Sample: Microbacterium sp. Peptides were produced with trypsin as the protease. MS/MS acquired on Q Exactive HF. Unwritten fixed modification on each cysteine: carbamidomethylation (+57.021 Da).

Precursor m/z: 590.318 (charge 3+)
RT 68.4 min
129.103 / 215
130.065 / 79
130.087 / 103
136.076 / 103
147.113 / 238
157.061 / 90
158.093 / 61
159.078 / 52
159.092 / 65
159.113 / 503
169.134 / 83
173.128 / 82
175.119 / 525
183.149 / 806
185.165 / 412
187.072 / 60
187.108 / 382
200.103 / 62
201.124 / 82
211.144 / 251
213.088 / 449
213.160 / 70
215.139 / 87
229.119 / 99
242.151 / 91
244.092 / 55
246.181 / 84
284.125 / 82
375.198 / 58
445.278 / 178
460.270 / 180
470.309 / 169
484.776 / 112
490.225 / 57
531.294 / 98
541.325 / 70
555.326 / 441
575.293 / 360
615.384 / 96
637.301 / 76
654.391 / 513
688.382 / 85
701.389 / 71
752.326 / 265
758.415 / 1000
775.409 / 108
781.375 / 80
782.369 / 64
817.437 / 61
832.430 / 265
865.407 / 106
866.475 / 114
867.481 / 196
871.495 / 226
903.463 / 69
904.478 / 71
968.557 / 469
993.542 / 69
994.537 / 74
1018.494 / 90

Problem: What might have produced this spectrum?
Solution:
1) IGRVEVPDAGSLDVWR (0.99)

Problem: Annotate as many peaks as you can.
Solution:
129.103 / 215 unassigned
130.065 / 79 unassigned
130.087 / 103 unassigned
136.076 / 103 unassigned
147.113 / 238 unassigned
157.061 / 90 unassigned
158.093 / 61 y1-NH3
159.078 / 52 unassigned
159.092 / 65 Imm-W
159.113 / 503 unassigned
169.134 / 83 unassigned
173.128 / 82 unassigned
175.119 / 525 y1
183.149 / 806 unassigned
185.165 / 412 unassigned
187.072 / 60 unassigned
187.108 / 382 unassigned
200.103 / 62 unassigned
201.124 / 82 unassigned
211.144 / 251 unassigned
213.088 / 449 unassigned
213.160 / 70 unassigned
215.139 / 87 unassigned
229.119 / 99 unassigned
242.151 / 91 unassigned
244.092 / 55 int DAG
246.181 / 84 unassigned
284.125 / 82 int PDA
375.198 / 58 unassigned
445.278 / 178 unassigned
460.270 / 180 y3
470.309 / 169 unassigned
484.776 / 112 unassigned
490.225 / 57 unassigned
531.294 / 98 unassigned
541.325 / 70 unassigned
555.326 / 441 b5
575.293 / 360 y4
615.384 / 96 unassigned
637.301 / 76 unassigned
654.391 / 513 b6
688.382 / 85 y5
701.389 / 71 unassigned
752.326 / 265 unassigned
758.415 / 1000 unassigned
775.409 / 108 y6
781.375 / 80 unassigned
782.369 / 64 unassigned
817.437 / 61 unassigned
832.430 / 265 y7
865.407 / 106 unassigned
866.475 / 114 b8
867.481 / 196 unassigned
871.495 / 226 unassigned
903.463 / 69 y8
904.478 / 71 unassigned
968.557 / 469 unassigned
993.542 / 69 unassigned
994.537 / 74 b10
1018.494 / 90 y9

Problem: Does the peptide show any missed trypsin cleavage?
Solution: Missed after R3; count 1.

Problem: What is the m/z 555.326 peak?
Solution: m/z 555.326 represents b5, namely the first 5 residues (IGRVE), charge 1+.